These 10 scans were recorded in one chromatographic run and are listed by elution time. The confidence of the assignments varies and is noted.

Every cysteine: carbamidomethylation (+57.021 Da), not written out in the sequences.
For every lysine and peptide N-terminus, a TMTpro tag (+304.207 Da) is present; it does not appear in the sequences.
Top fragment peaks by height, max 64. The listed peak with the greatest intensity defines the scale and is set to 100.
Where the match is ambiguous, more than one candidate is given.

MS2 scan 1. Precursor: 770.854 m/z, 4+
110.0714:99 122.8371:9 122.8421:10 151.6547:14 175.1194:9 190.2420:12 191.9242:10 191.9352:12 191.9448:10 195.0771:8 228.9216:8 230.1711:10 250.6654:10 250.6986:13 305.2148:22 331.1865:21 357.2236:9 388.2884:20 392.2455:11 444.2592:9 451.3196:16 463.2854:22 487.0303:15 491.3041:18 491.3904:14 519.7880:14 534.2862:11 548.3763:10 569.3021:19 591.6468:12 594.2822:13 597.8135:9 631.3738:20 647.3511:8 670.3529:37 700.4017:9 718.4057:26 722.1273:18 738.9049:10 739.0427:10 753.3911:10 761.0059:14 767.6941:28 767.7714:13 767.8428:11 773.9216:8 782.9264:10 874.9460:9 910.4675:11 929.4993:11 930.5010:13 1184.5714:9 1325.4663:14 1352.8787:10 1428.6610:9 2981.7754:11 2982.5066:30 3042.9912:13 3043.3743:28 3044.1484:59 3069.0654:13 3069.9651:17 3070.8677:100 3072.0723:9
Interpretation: SAPASPNHAGVLSAHSSGAQT(+79.97)PESLS(+79.97)R, tentative; alternatively SAPASPNHAGVLSAHSS(+79.97)GAQTPESLS(+79.97)R, speculative; alternatively SAPASPNHAGVLSAHS(+79.97)SGAQTPESLS(+79.97)R, speculative; alternatively SAPASPNHAGVLSAHSSGAQT(+79.97)PES(+79.97)LSR, speculative
Too few site-determining ions to place the modification firmly.
Ions assigned, assuming the first:
  110.0714 immonium H
  175.1194 y1
  305.2148 cleaved tag
  357.2236 y3-98
  392.2455 b1
  444.2592 y4-98
  463.2854 b2
  569.3021 b9^2
  597.8135 b10^2
  631.3738 b4
  647.3511 b11^2
  670.3529 y6-98
  700.4017 b5-18
  718.4057 b5
  773.9216 b14-18^2
  782.9264 b14^2
  929.4993 b7
  930.5010 b7 13C

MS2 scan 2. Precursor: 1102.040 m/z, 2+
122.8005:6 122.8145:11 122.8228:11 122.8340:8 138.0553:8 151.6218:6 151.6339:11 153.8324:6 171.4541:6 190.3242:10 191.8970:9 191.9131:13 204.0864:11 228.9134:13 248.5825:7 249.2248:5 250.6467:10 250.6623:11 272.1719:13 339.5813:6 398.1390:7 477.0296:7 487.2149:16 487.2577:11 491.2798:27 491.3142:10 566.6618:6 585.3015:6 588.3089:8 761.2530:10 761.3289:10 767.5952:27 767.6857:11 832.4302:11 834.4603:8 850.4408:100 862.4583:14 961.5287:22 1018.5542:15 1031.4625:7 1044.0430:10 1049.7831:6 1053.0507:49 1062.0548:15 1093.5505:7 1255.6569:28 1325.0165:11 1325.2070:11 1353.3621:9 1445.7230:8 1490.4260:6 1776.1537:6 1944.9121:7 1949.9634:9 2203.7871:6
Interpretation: GEGVSQVGPGT(+79.97)PPAPESPR, good
Ions assigned:
  272.1719 y2
  491.2798 b2
  585.3015 y5
  832.4302 y8-18
  834.4603 a6
  850.4408 y8
  862.4583 b6
  961.5287 b7
  1018.5542 b8
  1031.4625 y9
  1053.0507 prec-98^2
  1255.6569 b11-98

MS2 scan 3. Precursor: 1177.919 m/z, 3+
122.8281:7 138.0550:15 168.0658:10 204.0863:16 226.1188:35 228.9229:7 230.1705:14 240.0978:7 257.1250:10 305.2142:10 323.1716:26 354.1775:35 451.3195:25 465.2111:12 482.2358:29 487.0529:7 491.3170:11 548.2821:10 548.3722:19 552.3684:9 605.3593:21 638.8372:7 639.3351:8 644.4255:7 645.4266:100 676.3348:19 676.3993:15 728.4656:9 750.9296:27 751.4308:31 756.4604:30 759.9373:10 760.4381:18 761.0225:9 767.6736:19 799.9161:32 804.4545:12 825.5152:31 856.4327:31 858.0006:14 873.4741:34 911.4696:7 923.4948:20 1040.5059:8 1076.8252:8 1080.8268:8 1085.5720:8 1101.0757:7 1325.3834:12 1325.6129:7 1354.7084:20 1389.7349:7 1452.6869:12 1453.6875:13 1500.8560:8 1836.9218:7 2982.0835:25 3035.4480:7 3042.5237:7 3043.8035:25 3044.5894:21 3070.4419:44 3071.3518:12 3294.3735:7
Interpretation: GSGVAQS(+79.97)PQQQPQQQPPQPQQPT(+79.97)PPK, good
Ions assigned:
  305.2142 cleaved tag
  323.1716 internal QPP
  354.1775 internal PQQ
  451.3195 y1
  482.2358 internal PQQQ
  548.2821 internal PPQPQ
  548.3722 y2
  605.3593 b4
  638.8372 y8^2
  639.3351 y8^2 13C
  645.4266 y3
  676.3993 b5
  728.4656 y4-98
  750.9296 y11-98^2
  751.4308 y11-98^2 13C
  799.9161 y11^2
  804.4545 b6
  825.5152 y5-98
  873.4741 b7-98
  923.4948 y5
  1354.7084 b11-98
  1452.6869 b11
  1453.6875 b11 13C
  1500.8560 y11-98
  1836.9218 y13-18

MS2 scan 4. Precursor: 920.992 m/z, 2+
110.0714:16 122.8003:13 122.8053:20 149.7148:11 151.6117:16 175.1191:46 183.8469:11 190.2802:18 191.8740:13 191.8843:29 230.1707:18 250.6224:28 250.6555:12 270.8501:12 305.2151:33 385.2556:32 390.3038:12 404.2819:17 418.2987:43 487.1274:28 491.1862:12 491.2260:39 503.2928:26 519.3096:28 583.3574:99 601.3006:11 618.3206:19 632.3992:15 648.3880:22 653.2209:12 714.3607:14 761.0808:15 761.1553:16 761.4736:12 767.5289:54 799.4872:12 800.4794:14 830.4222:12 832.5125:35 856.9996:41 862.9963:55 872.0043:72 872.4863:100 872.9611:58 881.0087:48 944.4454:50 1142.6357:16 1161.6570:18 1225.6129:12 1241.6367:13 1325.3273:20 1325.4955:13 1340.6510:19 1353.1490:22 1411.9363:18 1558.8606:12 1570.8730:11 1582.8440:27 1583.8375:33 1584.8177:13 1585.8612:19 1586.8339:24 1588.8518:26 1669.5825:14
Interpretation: IETIAAS(+79.97)STPTPIR, tentative; alternatively IETIAASST(+79.97)PTPIR, speculative; alternatively IETIAASS(+79.97)TPTPIR, speculative
Too few site-determining ions to place the modification firmly.
Ions assigned, assuming the first:
  175.1191 y1
  305.2151 cleaved tag
  385.2556 y3
  390.3038 a1
  418.2987 b1
  583.3574 y5
  648.3880 b3
  761.4736 b4
  832.5125 b5
  872.0043 prec-98^2

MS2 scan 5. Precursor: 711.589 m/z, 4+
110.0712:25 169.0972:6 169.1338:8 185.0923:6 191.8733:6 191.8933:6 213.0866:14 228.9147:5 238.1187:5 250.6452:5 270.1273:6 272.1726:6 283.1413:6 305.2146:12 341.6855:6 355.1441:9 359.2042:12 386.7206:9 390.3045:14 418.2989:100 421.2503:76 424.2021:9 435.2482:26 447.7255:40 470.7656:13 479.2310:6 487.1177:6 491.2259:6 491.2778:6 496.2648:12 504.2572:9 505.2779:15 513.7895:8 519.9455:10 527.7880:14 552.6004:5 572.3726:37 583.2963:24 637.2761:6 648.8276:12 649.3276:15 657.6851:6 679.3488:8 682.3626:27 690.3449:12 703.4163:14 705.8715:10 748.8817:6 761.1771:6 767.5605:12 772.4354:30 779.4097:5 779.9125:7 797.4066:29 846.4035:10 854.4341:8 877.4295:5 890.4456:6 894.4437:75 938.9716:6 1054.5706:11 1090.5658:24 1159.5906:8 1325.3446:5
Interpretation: LPGMS(+79.97)PANPSLHS(+79.97)PVPDVSHSPR, firm
Ions assigned:
  110.0712 immonium H
  169.0972 internal PA
  185.0923 internal PS
  213.0866 internal PD
  272.1726 y2
  283.1413 internal PAN
  305.2146 cleaved tag
  341.6855 y6^2
  359.2042 y3
  390.3045 a1
  418.2989 b1
  447.7255 y8^2
  479.2310 y4-17
  496.2648 y4
  572.3726 b3
  583.2963 y5
  648.8276 y12-98^2
  649.3276 y12-98^2 13C
  682.3626 y6
  703.4163 b4
  748.8817 y14-98^2
  772.4354 b5-98
  797.4066 y15-98^2
  846.4035 y15^2
  854.4341 y16-98^2
  894.4437 y8
  1054.5706 b8-98
  1090.5658 y10
  1159.5906 y11-98

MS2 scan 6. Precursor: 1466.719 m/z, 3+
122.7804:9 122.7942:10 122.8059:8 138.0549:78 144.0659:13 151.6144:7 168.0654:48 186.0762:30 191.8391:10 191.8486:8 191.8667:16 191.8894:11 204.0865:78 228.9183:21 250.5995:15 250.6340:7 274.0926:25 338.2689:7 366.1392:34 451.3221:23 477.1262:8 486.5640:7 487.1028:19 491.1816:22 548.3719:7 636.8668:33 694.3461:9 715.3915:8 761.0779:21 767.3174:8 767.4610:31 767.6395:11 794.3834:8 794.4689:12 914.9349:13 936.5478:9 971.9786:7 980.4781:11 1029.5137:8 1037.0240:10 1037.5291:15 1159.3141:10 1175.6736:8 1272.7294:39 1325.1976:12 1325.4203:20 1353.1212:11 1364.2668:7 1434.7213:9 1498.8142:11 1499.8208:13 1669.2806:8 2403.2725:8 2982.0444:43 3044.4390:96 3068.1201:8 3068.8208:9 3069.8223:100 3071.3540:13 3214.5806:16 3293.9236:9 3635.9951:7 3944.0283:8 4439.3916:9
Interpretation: SNQCLHLNNDSSATIIIDSSDET(+79.97)PEPPAAAASQQK, tentative; alternatively SNQCLHLNNDSSATIIIDS(+79.97)SDETPEPPAAAASQQK, speculative; alternatively SNQCLHLNNDSSATIIIDSS(+79.97)DETPEPPAAAASQQK, speculative
Too few site-determining ions to place the modification firmly.
Ions assigned, assuming the first:
  451.3221 y1
  636.8668 y10^2
  794.3834 b4
  794.4689 y4
  914.9349 b14-18^2
  936.5478 y6
  971.9786 b15-17^2
  980.4781 b15^2
  1037.0240 b16^2
  1037.5291 b16^2 13C
  1175.6736 y9
  1272.7294 y10
  1498.8142 y12
  1499.8208 y12 13C
  1669.2806 y29-17^2

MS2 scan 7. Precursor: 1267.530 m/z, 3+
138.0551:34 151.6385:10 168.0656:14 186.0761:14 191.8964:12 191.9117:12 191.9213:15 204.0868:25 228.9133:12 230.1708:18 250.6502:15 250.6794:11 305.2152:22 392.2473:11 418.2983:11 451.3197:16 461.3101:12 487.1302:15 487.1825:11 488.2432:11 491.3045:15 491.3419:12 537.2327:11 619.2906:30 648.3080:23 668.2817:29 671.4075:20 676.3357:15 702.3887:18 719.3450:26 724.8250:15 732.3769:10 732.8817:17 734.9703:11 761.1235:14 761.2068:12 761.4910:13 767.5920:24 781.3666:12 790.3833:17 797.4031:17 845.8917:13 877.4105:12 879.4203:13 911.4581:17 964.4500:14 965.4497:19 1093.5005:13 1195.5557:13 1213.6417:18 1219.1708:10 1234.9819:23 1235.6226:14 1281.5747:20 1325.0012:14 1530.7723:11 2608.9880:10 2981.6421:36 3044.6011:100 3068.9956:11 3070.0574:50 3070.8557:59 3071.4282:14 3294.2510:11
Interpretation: RGS(+79.97)DASDFDLLETQSACS(+79.97)DTSESSAAGGQGSSR, speculative; alternatively RGS(+79.97)DASDFDLLETQS(+79.97)ACSDTSESSAAGGQGSSR, speculative; alternatively RGSDAS(+79.97)DFDLLETQSACS(+79.97)DTSESSAAGGQGSSR, speculative; alternatively RGSDAS(+79.97)DFDLLETQS(+79.97)ACSDTSESSAAGGQGSSR, speculative
Too few site-determining ions to place the modification firmly.
Ions assigned, assuming the first:
  305.2152 cleaved tag
  461.3101 b1
  488.2432 b7-98^2
  537.2327 b7^2
  619.2906 b9-98^2
  648.3080 y7
  668.2817 b9^2
  702.3887 b4-98
  719.3450 y8
  724.8250 b10^2
  732.3769 b11-98^2
  732.8817 b11-98^2 13C
  781.3666 b11^2
  790.3833 y9
  845.8917 b12^2
  877.4105 y10
  911.4581 b14-98^2
  964.4500 y11
  1093.5005 y12
  1281.5747 y14

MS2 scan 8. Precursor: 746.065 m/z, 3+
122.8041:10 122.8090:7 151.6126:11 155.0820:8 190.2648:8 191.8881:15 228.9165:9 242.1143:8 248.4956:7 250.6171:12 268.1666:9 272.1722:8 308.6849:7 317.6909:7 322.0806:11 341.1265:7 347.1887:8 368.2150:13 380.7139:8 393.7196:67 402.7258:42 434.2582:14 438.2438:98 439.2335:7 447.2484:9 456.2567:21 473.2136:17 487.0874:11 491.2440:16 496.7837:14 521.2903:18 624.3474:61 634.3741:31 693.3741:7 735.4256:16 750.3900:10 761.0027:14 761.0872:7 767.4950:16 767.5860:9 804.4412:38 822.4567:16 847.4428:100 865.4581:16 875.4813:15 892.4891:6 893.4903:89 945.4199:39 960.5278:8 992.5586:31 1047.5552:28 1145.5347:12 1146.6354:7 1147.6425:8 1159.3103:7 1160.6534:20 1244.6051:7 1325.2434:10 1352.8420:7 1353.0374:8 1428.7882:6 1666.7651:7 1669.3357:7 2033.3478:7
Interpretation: ESITSAVVSLPGS(+79.97)PAPSPR, good
Ions assigned:
  155.0820 internal PG
  268.1666 internal LPG
  272.1722 y2
  322.0806 internal PGS(+79.97)
  347.1887 y7-98^2
  434.2582 b1
  438.2438 y4-18
  439.2335 y4-17
  456.2567 y4
  473.2136 y9^2
  521.2903 b2
  624.3474 y6
  634.3741 b3
  693.3741 y7-98
  735.4256 b4
  750.3900 y8-98
  804.4412 b5-18
  822.4567 b5
  847.4428 y9-98
  875.4813 b6-18
  893.4903 b6
  945.4199 y9
  960.5278 y10-98
  992.5586 b7
  1047.5552 y11-98
  1145.5347 y11
  1146.6354 y12-98
  1147.6425 y12-98 13C
  1160.6534 b9-18
  1244.6051 y12

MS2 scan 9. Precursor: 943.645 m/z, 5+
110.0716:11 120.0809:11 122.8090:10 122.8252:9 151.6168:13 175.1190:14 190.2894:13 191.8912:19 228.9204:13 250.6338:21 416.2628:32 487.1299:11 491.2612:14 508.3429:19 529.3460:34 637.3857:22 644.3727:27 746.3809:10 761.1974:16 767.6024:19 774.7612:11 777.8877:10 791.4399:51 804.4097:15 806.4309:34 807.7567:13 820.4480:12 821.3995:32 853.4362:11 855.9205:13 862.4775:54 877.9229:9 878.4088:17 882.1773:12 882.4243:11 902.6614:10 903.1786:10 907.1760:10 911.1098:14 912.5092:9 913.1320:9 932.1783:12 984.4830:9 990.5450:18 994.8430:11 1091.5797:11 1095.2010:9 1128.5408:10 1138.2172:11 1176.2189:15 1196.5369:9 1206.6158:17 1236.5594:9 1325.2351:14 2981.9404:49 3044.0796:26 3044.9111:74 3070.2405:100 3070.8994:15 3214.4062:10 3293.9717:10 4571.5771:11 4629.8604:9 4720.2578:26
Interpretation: DT(+79.97)LMTSKEDIRDNVIHYDDEGGGEEDTQAFDIGALR, speculative; alternatively DTLMT(+79.97)SKEDIRDNVIHYDDEGGGEEDTQAFDIGALR, speculative; alternatively DTLMTS(+79.97)KEDIRDNVIHYDDEGGGEEDTQAFDIGALR, speculative
Too few site-determining ions to place the modification firmly.
Ions assigned, assuming the first:
  110.0716 immonium H
  120.0809 immonium F
  175.1190 y1
  416.2628 y4
  529.3460 y5
  644.3727 y6
  791.4399 y7
  806.4309 b9-98^2
  862.4775 y8
  990.5450 y9
  1091.5797 y10
  1206.6158 y11

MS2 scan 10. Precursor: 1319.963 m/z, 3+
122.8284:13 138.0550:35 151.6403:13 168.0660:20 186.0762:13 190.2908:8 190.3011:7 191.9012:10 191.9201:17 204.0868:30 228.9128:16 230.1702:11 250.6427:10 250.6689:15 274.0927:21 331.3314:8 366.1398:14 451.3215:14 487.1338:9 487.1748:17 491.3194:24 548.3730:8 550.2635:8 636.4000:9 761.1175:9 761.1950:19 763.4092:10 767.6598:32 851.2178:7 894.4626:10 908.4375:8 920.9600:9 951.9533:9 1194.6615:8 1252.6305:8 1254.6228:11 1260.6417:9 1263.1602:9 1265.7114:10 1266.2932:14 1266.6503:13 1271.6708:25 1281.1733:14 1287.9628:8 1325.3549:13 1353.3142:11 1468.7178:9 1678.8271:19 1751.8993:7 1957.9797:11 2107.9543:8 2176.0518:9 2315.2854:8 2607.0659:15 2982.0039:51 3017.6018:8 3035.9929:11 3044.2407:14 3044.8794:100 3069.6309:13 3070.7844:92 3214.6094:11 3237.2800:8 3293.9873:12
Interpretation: NCALSM(+15.99)DQIPDLHSPLS(+79.97)PISESPSSPAYSTVTR, tentative
Ions assigned:
  763.4092 b4
  894.4626 y8
  908.4375 b13^2
  951.9533 b14^2
  1252.6305 y12
  1468.7178 y14
  1678.8271 b12
  1957.9797 y19-98

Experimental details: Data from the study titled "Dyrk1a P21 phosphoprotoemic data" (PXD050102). Organism of origin: Mus musculus. Whole brains snap-frozen, trypsin-digested, fractionated by solid-phase extraction; phosphopeptides enriched by site-specific antibody immunoaffinity (protein A beads); LC-MS/MS on Orbitrap Fusion. Conditions of this sample: material: whole brain; time: postnatal day 21; extract: phosphopeptide immunoaffinity enrichment. The digestion used trypsin. Fragmentation: HCD; instrument: Orbitrap Fusion.